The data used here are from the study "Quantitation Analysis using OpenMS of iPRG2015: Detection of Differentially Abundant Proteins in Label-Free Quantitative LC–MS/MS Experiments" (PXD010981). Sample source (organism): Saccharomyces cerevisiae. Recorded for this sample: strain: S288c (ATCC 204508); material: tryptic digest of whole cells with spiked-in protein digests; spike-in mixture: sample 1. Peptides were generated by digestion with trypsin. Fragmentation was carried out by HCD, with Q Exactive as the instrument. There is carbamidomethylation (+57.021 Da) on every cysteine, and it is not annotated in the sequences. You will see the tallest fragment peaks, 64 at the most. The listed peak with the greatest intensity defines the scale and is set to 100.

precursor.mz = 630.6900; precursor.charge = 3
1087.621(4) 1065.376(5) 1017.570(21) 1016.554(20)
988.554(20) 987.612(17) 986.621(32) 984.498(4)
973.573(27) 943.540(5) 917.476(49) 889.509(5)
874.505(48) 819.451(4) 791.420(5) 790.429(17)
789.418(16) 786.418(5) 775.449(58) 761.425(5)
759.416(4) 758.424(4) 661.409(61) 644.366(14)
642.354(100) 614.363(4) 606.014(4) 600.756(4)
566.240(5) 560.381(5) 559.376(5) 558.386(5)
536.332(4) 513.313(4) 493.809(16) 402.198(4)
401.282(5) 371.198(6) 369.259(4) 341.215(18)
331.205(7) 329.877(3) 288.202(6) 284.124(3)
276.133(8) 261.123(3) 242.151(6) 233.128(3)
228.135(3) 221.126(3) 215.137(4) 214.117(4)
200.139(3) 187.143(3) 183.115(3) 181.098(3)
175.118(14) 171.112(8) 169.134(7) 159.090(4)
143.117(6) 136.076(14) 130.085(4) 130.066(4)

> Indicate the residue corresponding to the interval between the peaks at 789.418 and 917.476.
They sit 128.058 apart, and that matches glutamine (Q) (residue mass 128.059).

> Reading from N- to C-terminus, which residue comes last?
R (arginine).

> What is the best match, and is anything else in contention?
RVLSGEFQVVNPYLLR [0.99]

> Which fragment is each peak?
[(642.354, "b6"), (661.409, "y5"), (775.449, "y6"), (917.476, "b8"), (874.505, "y7"), (973.573, "y8"), (1016.554, "b9"), (988.554, "a9"), (789.418, "b7"), (175.118, "y1"), (136.076, "immonium Y"), (644.366, "y5-NH3"), (276.133, "int. FQ"), (331.205, "y5^2"), (288.202, "y2"), (761.425, "a7"), (401.282, "y3"), (214.117, "int. VN"), (614.363, "a6"), (513.313, "b5"), (758.424, "y6-NH3"), (369.259, "b3"), (261.123, "int. PY"), (228.135, "int. QV"), (233.128, "int. PY-CO"), (200.139, "int. QV-CO")]

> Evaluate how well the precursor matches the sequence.
Expected m/z 630.6914; deviation -2.2 ppm.

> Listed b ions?
b3, b5, b6, b7, b8 and b9.

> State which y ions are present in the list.
y1, y2, y3, y5, y6, y7 and y8.